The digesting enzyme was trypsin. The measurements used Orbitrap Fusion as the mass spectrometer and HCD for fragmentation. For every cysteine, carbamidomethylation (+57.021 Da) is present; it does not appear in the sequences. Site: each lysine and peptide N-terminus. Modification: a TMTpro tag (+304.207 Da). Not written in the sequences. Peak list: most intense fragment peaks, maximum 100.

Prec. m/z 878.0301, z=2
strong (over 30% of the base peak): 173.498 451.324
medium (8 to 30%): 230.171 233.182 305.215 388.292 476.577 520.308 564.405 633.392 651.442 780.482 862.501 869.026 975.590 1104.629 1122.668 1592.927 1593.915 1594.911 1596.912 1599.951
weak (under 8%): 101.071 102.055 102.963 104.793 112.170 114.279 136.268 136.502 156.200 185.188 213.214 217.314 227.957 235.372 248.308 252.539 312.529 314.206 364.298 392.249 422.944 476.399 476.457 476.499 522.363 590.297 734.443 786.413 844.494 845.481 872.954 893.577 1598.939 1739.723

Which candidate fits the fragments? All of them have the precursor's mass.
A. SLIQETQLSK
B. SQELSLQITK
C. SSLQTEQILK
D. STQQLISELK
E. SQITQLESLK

E (SQITQLESLK). Matched b and y fragment ions: 4 for A, 3 for B, 3 for C, 7 for D and 13 for E.

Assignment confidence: firm
Labelled peaks:
451.324  y1
564.405  y2
651.442  y3
780.482  y4
893.577  y5
1122.668  y7
392.249  b1
520.308  b2
633.392  b3
734.443  b4
862.501  b5
975.590  b6
1104.629  b7
844.494  b5-H2O
845.481  b5-NH3
869.026  precursor-H2O++
101.071  imm Q
102.055  imm E
305.215  whole tag